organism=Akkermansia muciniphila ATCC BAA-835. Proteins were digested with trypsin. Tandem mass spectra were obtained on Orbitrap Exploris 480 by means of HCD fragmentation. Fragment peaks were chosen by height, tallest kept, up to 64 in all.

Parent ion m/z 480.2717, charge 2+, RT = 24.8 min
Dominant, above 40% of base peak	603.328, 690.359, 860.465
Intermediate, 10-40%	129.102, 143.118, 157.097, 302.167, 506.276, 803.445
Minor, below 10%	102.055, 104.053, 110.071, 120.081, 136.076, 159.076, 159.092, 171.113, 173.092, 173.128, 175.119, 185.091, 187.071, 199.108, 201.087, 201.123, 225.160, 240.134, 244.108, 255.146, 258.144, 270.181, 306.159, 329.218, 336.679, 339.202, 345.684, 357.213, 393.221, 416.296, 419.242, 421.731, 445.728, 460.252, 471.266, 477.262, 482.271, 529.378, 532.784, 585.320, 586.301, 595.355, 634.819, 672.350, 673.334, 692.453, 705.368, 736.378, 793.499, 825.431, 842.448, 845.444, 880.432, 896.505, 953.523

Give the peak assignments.
175.119 y1, 306.159 y2, 419.242 y3, 506.276 y4, 603.328 y5, 302.167 y5^2, 690.359 y6, 345.684 y6^2, 803.445 y7, 860.465 y8, 157.097 b2, 270.181 b3, 357.213 b4, 585.320 y5-18, 586.301 y5-17, 672.350 y6-18, 673.334 y6-17, 336.679 y6-18^2, 393.221 y7-18^2, 842.448 y8-18, 421.731 y8-18^2, 339.202 b4-18, 129.102 a2, 329.218 a4, 471.266 p-18^2, 143.118 internal GL-28, 171.113 internal GL, 173.128 internal LS-28, 185.091 internal SP, 201.123 internal LS, 240.134 internal GLS-18, 258.144 internal GLS, 104.053 imm. M

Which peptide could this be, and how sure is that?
{"VGLSPSLMR": "99%"}

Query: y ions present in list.
y1, y2, y3, y4, y5, y6, y7 and y8.

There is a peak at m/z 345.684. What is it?
It is y6^2 at m/z 345.684: the last 6 residues (SPSLMR), charge 2+.